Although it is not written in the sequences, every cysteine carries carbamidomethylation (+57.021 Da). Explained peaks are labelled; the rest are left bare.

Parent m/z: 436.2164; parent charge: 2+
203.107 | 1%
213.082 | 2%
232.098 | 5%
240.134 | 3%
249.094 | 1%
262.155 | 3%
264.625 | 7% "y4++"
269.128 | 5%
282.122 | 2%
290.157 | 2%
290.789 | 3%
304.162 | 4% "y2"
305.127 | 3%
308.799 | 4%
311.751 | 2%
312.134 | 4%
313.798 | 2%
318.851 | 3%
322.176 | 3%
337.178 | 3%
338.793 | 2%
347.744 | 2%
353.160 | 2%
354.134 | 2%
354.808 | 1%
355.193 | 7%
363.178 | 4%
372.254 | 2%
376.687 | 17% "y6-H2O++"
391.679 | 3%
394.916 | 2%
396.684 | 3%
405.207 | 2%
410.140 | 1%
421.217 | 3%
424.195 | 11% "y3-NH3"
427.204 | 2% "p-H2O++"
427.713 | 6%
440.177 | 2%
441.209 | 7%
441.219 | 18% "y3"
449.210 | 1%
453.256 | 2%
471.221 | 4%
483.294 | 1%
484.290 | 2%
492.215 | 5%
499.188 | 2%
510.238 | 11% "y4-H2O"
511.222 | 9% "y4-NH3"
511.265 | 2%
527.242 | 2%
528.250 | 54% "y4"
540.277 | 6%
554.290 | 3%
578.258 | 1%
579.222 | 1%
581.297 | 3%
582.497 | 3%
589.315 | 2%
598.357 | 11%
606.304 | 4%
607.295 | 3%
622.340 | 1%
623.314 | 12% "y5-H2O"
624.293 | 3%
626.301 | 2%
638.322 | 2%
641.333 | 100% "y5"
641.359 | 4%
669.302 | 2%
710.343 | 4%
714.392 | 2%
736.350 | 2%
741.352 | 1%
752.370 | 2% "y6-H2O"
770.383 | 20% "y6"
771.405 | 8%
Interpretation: TELSHER - low, 50% or TEISHER - low, 50%
These differ only by I and L, which have the same mass.
Precursor neutral mass: 870.418 Da

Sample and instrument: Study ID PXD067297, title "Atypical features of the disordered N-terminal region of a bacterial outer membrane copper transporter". Sampled organism(s): Caulobacter vibrioides NA1000. Recorded for this sample: strain: NA1000; medium: PYE. Cleavage enzyme: trypsin. The experiment used timsTOF Pro as its mass spectrometer.